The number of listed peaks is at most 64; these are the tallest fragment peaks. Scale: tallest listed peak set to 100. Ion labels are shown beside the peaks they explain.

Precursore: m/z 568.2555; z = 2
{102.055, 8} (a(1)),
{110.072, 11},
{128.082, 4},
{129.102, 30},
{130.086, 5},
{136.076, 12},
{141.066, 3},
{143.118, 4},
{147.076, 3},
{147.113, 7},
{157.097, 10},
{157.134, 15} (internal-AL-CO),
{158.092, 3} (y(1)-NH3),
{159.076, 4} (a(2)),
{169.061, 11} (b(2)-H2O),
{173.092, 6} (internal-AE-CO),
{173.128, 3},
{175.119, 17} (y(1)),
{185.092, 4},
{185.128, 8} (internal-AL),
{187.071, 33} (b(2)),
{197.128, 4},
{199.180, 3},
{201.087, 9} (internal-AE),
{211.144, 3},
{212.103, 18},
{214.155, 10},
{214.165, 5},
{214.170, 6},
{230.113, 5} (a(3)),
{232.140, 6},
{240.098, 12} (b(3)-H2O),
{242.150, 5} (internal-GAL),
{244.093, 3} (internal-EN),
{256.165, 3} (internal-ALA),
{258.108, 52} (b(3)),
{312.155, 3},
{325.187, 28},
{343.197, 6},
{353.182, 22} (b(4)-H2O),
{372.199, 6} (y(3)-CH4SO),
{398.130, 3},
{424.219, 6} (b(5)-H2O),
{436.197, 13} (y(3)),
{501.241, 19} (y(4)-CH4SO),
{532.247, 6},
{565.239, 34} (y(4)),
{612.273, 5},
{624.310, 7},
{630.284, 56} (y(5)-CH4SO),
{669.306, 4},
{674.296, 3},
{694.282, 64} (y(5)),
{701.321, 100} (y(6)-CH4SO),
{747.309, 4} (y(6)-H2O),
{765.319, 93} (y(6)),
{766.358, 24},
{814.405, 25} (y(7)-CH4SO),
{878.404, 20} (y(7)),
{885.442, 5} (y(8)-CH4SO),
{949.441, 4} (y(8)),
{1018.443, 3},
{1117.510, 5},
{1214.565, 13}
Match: EGALAEENM[+15.9949]R (prob. 0.99)
Modified residues: oxidation on M9
Formula: C44H74N14O19S
Backbone bonds with an ion: 7 of 9
Residues the ladder does not order: E1-G2, N8-M9

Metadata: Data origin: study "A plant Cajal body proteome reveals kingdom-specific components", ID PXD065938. The sample is from Nicotiana benthamiana. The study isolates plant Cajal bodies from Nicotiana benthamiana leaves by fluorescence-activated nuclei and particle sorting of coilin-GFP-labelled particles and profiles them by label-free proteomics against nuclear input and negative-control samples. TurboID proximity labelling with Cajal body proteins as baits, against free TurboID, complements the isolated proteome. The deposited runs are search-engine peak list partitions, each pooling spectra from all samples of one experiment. Proteins were subjected to digestion with trypsin. Peaks come from MaxQuant's processed lists, in which most multiply charged fragments are given as 1+.